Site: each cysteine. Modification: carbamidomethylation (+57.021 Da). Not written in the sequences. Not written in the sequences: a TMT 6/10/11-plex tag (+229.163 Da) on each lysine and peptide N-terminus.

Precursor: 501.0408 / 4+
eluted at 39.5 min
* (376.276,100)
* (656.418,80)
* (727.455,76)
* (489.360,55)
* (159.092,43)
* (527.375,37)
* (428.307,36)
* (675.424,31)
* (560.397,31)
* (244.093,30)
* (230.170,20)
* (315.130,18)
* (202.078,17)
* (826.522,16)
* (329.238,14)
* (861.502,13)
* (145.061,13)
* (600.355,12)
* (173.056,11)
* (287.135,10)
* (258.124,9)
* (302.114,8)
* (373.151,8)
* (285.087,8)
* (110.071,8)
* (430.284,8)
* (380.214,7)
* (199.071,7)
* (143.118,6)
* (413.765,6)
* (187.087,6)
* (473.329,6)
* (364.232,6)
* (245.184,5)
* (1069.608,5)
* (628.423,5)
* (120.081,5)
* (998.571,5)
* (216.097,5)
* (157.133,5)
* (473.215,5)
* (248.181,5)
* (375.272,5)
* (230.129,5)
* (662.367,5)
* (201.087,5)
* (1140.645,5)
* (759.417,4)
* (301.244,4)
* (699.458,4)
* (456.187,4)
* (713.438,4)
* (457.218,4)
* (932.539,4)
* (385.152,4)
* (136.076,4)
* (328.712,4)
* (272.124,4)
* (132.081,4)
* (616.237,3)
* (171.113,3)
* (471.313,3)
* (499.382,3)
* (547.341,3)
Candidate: VVVEAVN(+0.98)GAAWDALK
Est. probability: 95%
PTMs: deamidation on N7
Elemental formula: C86[13C]8H151N19[15N]2O26
Calculated monoisotopic mass: 2000.1348 Da
Precursor error: -0.4 ppm
Bonds covered: 13 of 14
Assigned peaks: {"143.12": "AV-CO internal", "145.06": "N(+0.98)G-CO internal", "159.09": "imm. W", "171.11": "AV internal", "173.06": "N(+0.98)G internal", "201.09": "EA internal", "230.13": "AW-CO internal", "230.17": "intact tag", "244.09": "N(+0.98)GA internal", "245.18": "y2^2", "258.12": "AW internal", "272.12": "VN(+0.98)G internal", "301.24": "a1", "302.11": "WD internal", "315.13": "N(+0.98)GAA internal", "329.24": "b1", "373.15": "AWD internal", "376.28": "y1", "428.31": "b2", "489.36": "y2", "499.38": "a3", "527.38": "b3", "560.40": "y3", "628.42": "a4", "656.42": "b4", "675.42": "y4", "699.46": "a5", "727.46": "b5", "826.52": "b6", "861.50": "y5", "932.54": "y6", "998.57": "b8", "1069.61": "b9", "1140.65": "b10"}

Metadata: Origin (species): Chryseobacterium sp. P567. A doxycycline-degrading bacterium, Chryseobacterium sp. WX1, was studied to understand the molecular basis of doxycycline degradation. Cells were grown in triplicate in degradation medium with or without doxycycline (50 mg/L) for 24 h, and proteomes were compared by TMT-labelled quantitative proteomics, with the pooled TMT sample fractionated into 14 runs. Recorded for this sample: strain: WX1; material: cells; time: 24 h; medium: doxycycline degradation medium. The enzyme used for digestion was trypsin. Measured on Orbitrap Exploris 480 (HCD).